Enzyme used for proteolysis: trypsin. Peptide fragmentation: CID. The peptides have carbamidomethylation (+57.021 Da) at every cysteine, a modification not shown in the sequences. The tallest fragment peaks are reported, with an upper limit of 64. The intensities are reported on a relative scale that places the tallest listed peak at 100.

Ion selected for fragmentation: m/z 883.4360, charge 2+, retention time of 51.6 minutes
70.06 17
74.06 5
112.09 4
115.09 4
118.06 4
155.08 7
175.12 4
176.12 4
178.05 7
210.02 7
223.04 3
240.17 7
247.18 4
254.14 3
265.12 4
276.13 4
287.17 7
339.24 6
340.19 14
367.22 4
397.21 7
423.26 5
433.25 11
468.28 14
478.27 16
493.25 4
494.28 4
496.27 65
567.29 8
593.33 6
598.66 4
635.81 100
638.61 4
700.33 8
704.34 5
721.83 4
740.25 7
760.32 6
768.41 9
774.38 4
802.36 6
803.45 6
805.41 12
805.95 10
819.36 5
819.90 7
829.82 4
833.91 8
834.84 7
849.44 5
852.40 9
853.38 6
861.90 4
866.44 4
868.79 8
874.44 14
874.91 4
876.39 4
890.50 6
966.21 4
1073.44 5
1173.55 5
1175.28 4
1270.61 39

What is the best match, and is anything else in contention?
VGPLEPPLSGDHQTYR, probability 0.90

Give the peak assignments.
70.06 -> imm(P), 112.09 -> imm(R-NH3), 175.12 -> y1, 340.19 -> PLE internal, 397.21 -> GPLE internal, 468.28 -> a5, 478.27 -> b5-H2O, 496.27 -> b5, 567.29 -> y4, 593.33 -> b6, 635.81 -> y11^2+, 700.33 -> y12^2+, 704.34 -> y5, 802.36 -> y6-NH3, 803.45 -> b8, 805.41 -> y14^2+, 833.91 -> y15^2+, 874.44 -> precursor-H2O^2+, 876.39 -> y7, 890.50 -> b9, 1173.55 -> y10, 1270.61 -> y11

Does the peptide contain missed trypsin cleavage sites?
Count: 0.

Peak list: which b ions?
b5, b6, b8 and b9.

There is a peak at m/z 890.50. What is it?
m/z 890.50 is due to b9, that is, the first 9 residues (VGPLEPPLS), charge 1+.

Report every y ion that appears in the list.
y1, y4, y5, y7, y10, y11, y12, y14 and y15.